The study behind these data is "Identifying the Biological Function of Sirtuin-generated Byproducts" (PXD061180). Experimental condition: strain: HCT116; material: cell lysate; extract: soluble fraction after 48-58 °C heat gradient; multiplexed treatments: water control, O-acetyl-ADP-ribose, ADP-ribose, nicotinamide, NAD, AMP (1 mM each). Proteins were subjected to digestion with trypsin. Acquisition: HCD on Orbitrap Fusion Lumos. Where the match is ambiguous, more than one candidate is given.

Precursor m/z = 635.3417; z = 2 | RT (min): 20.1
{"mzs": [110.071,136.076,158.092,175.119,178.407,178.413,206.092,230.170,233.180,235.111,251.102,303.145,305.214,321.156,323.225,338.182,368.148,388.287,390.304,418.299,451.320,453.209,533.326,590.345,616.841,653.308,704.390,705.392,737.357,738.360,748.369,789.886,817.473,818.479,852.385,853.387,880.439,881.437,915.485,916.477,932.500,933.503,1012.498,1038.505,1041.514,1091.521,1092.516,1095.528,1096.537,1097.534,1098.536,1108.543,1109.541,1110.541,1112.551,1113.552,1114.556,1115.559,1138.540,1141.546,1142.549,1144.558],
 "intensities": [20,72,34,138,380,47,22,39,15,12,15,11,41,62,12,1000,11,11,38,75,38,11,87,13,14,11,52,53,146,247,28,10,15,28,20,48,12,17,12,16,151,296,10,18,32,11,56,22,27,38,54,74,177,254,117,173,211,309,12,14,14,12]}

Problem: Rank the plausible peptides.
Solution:
* (tmtpro)-IDGNLDYR | high, 99%

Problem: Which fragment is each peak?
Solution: y2+ at 338.182; b6+ at 932.500; y6+ at 737.357; y1+ at 175.119; b2+ at 533.326; b1+ at 418.299; immonium Y at 136.076; y2-NH3+ at 321.156; b4+ at 704.390; tag ion at 305.214; a1+ at 390.304; y1-NH3+ at 158.092; y7+ at 852.385; b5+ at 817.473; b3+ at 590.345; y3+ at 453.209

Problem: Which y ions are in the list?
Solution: y1, y2, y3, y6 and y7.